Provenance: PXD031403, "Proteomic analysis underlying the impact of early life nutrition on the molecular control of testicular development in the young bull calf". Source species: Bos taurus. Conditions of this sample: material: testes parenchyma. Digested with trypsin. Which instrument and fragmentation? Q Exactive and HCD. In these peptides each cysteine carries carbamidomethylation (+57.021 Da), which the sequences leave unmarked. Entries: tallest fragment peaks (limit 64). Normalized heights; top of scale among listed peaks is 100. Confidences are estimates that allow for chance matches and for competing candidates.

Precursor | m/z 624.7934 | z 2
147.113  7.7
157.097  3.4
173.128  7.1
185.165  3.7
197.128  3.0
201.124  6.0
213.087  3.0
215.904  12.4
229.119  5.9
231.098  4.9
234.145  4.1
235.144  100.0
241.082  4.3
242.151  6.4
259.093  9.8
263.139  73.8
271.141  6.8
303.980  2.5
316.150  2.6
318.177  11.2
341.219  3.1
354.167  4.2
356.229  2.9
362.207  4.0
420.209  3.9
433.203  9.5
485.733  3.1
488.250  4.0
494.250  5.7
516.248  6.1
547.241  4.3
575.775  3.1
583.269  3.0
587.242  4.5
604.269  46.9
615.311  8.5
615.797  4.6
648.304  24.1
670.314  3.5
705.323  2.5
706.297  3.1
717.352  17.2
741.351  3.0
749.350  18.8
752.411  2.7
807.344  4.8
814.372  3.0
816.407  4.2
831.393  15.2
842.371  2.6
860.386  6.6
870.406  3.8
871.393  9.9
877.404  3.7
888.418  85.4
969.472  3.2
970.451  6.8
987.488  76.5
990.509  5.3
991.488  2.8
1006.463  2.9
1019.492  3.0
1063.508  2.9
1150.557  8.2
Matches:
1) EELQTPMGESK [0.90]
Elemental formula: C51H85N13O21S; Precursor error: +1.5 ppm; Share of listed intensity explained: 13%; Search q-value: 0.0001
What each peak is:
ion	m/z
y6	648.30
y7	749.35
b2	259.09
y1	147.11
y8-NH3	860.39
a2	231.10
b2-H2O	241.08
b3-H2O	354.17
y2	234.15
y4	420.21
y8	877.40
b5-H2O	583.27